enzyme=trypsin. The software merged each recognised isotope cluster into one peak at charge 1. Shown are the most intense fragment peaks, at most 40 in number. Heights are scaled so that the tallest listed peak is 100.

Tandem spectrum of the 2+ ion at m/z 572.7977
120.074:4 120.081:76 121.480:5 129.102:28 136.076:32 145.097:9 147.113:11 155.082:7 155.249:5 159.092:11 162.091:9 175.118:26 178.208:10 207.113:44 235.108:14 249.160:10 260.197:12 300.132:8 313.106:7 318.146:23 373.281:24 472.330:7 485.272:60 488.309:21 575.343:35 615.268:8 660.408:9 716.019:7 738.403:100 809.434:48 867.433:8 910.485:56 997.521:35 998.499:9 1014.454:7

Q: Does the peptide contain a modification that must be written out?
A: The answer is yes: deamidation on N7.

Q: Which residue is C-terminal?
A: K = lysine.

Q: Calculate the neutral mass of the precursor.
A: Result 1143.581 Da; calc: (m/z − 1.00728) × 2.

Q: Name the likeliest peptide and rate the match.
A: FSTAYSN[+0.9840]LLK, secure, 99%

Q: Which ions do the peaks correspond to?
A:
120.081,imm F
129.102,y1-H2O
136.076,imm Y
147.113,y1
207.113,a2
235.108,b2
260.197,y2
318.146,b3-H2O
373.281,y3
488.309,y4
575.343,y5
738.403,y6
809.434,y7
910.485,y8
997.521,y9